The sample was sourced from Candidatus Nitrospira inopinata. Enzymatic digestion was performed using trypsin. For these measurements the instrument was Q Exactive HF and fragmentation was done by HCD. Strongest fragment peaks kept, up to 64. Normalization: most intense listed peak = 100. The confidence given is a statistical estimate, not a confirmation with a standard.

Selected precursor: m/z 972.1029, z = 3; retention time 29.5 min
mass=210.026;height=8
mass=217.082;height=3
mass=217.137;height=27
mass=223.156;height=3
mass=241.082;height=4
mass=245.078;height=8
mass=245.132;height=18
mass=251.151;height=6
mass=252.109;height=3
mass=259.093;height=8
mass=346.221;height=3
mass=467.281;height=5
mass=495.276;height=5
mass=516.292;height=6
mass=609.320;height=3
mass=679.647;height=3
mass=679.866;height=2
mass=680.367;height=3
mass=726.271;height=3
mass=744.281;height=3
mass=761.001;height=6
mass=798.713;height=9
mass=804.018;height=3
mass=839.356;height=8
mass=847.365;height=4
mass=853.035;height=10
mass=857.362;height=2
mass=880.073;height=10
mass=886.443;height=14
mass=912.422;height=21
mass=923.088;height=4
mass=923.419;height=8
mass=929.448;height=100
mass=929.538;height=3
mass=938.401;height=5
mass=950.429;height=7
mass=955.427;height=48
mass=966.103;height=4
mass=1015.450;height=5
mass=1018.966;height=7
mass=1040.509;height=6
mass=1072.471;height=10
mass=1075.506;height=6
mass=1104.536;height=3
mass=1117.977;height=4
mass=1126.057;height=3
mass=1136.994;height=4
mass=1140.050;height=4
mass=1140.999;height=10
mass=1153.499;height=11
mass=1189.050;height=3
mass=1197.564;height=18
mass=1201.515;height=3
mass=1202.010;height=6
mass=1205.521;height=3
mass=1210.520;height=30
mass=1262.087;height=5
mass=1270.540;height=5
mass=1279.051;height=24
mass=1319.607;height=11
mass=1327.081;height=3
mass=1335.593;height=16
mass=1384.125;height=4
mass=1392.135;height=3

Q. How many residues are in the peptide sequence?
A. It has 24 residues.

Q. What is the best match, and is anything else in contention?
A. MLLHNAMEEQRRQEALEQADEDEE - secure

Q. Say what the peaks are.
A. 217.137 a2, 245.132 b2, 259.093 y2-18, 467.281 a4, 495.276 b4, 609.320 b5, 853.035 y21^3, 923.419 y15^2, 966.103 prec-18^3, 1040.509 b17^2, 1104.536 b18^2, 1117.977 y18^2, 1140.050 b19^2, 1153.499 y19^2, 1189.050 b20-17^2, 1197.564 b20^2, 1201.515 y20-18^2, 1202.010 y20-17^2, 1210.520 y20^2, 1262.087 b21^2, 1270.540 y21-17^2, 1279.051 y21^2, 1319.607 b22^2, 1327.081 y22-17^2, 1335.593 y22^2, 1384.125 b23^2, 1392.135 y23^2